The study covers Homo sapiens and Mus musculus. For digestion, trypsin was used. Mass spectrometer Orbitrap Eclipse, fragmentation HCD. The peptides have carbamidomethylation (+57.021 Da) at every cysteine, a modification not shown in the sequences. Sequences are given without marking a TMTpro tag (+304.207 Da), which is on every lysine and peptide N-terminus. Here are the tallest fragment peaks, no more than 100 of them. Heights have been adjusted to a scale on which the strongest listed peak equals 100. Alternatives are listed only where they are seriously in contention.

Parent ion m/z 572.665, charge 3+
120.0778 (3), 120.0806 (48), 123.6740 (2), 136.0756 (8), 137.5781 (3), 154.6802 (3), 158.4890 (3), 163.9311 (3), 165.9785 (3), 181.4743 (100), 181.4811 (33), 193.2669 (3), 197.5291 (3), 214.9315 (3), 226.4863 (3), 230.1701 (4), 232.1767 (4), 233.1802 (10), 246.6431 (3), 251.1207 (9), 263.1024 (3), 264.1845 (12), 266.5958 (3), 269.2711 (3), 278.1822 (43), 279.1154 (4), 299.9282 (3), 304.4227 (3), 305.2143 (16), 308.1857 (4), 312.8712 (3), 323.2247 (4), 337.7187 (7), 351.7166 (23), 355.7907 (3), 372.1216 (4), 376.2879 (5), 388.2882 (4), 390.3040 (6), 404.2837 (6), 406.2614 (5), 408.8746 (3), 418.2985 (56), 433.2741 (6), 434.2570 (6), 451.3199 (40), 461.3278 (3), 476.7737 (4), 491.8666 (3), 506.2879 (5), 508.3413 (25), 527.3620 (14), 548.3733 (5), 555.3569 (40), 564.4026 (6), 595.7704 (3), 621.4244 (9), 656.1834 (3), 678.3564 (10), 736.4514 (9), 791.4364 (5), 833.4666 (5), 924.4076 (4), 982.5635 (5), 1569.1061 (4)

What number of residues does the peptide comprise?
Residue count: 9.

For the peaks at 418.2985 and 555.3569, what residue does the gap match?
With a residue mass of 137.0589, histidine (H) matches the gap of 137.0584.

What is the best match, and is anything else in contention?
LHFMFDLGK (0.99)

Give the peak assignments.
imm F at 120.0806; internal-FM-CO at 251.1207; internal-FD at 263.1024; b2^2+ at 278.1822; internal-FM at 279.1154; cleaved tag at 305.2143; b3^2+ at 351.7166; a1 at 390.3040; b1 at 418.2985; y1 at 451.3199; y2 at 508.3413; a2 at 527.3620; b2 at 555.3569; y3 at 621.4244; y4 at 736.4514; b4 at 833.4666

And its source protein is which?
Laminin subunit alpha-1 (LAMA1, P25391, Homo sapiens), residues 2773 to 2781 (other genes whose proteins hold it: 1).

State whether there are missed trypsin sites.
Zero.

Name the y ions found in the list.
y1, y2, y3 and y4.